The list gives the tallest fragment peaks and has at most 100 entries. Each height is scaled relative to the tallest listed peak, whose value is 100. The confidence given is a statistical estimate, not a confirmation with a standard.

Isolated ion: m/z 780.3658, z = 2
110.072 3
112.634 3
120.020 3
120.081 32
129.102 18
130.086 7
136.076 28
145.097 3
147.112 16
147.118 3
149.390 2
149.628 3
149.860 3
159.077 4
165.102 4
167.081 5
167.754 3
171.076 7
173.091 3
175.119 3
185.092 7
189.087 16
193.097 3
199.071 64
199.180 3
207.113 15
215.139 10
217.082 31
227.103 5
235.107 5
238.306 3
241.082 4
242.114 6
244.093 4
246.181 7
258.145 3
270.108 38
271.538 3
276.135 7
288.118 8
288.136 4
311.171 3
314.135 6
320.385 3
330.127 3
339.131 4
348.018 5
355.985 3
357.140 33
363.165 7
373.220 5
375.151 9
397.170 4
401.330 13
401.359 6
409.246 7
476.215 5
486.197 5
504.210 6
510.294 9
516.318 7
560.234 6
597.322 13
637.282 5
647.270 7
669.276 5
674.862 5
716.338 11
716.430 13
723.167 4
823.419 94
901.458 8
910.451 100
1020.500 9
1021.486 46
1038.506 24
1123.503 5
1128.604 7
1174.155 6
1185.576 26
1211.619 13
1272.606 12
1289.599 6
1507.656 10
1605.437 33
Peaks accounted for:
147.11,y1 +K
246.18,y2 +V
409.25,y3 +Y
510.29,y4 +T
597.32,y5 +S
823.42,y7 +PE
910.45,y8 +S
1038.51,y9 +Q
1185.58,y10 +F
1272.61,y11 +S
217.08,b2 +DT
288.12,b3 +A
375.15,b4 +S
129.10,y1-H2O
130.09,y1-NH3
1020.50,y9-H2O
1021.49,y9-NH3
199.07,b2-H2O
270.11,b3-H2O
357.14,b4-H2O
504.21,b5-H2O
189.09,a2
145.10,TA-CO internal
159.08,AS internal
167.08,SP-H2O internal
173.09,TA internal
185.09,SP internal
207.11,SF-CO internal
227.10,PE internal
235.11,SF internal
276.14,FQ internal
314.14,SPE internal
363.17,SFQ internal
120.08,imm F
136.08,imm Y
Putative IDs:
- DTASFQSPESTYVK (prob. 99%)
Modified residues: none
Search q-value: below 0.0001
Neutral mass: 1558.717 Da
Stretches of unproven order: D1-T2, P8-E9

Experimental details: The sample derives from Schistosoma mansoni. Digest: trypsin.